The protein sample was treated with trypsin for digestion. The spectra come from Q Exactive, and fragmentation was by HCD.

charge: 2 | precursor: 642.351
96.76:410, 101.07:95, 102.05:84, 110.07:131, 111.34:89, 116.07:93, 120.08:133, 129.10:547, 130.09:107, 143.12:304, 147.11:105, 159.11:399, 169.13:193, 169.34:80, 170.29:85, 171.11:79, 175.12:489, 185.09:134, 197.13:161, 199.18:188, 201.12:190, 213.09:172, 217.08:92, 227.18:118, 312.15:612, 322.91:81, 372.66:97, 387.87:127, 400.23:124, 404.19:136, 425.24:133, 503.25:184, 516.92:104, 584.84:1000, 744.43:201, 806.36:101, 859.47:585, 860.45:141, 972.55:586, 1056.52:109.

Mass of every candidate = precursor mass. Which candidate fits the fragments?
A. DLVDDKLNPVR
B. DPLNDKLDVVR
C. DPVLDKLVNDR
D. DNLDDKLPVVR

The answer is C. b and y ion matches: 2 for A, 3 for B, 10 for C and 2 for D.

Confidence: 0.99
Annotation: 169.13 (int PV-28), 175.12 (y1), 185.09 (a2), 197.13 (int PV), 213.09 (b2), 312.15 (b3), 404.19 (y3), 425.24 (b4), 503.25 (y4), 584.84 (y10^2), 744.43 (y6), 859.47 (y7), 972.55 (y8)